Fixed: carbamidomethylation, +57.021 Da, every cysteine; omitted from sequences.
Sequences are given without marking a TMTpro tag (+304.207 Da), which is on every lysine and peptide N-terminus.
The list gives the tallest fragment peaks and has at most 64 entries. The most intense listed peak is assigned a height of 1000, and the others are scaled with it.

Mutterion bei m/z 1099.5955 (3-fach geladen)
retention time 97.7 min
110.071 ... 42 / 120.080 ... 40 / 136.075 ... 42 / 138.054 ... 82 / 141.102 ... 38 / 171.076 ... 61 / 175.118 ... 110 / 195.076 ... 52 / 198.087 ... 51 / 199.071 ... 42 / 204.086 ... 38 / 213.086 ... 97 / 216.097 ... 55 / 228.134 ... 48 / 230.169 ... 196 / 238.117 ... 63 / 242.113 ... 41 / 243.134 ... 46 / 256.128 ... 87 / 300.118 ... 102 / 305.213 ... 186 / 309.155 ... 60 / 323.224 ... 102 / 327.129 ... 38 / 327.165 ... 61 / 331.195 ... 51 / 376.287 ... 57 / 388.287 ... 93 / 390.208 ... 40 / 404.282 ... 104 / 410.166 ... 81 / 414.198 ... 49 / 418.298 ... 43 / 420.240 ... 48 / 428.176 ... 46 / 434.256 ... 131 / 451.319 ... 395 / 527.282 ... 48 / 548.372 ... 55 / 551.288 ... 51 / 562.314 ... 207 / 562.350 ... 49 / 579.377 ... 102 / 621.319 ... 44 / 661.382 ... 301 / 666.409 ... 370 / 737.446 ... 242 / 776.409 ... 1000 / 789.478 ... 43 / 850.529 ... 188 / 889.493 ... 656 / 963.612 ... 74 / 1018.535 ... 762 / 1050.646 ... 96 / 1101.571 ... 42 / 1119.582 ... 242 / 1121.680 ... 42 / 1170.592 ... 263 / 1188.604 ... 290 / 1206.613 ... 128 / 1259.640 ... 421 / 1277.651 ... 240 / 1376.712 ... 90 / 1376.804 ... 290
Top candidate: EQVDLETSAVQSETVPASASLLASQK [high]
Modified residues: only the fixed ones
Calculated monoisotopic mass: 3295.7644 Da
Error: +0.1 ppm
Share of listed intensity explained: 76%
Bond coverage: 19 of 25
Organism: Mus musculus
Precursor neutral mass: 3295.765 Da
Marked peaks:
- 198.087: internal QS-H2O
- 216.097: internal QS
- 228.134: internal QV
- 238.117: internal PAS-H2O
- 243.134: internal LE
- 256.128: internal PAS
- 305.213: tag ion
- 327.165: internal PASA
- 414.198: internal PASAS
- 434.256: b1
- 451.319: y1
- 527.282: internal PASASL
- 562.314: b2
- 562.350: y2-NH3
- 579.377: y2
- 661.382: b3
- 666.409: y3
- 737.446: y4
- 776.409: b4
- 850.529: y5
- 889.493: b5
- 963.612: y6
- 1018.535: b6
- 1050.646: y7
- 1101.571: b7-H2O
- 1119.582: b7
- 1121.680: y8
- 1188.604: b8-H2O
- 1206.613: b8
- 1259.640: b9-H2O
- 1277.651: b9
- 1376.712: b10
- 1376.804: y11

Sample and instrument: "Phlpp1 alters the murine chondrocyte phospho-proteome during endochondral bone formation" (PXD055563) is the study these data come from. The sample was prepared from Mus musculus. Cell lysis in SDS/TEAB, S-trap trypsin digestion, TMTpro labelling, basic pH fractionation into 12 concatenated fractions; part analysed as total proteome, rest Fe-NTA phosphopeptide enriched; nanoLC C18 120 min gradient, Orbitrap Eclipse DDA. Sample conditions: material: chondrocytes; extract: total protein (unenriched); fraction: 09. The digestion used trypsin.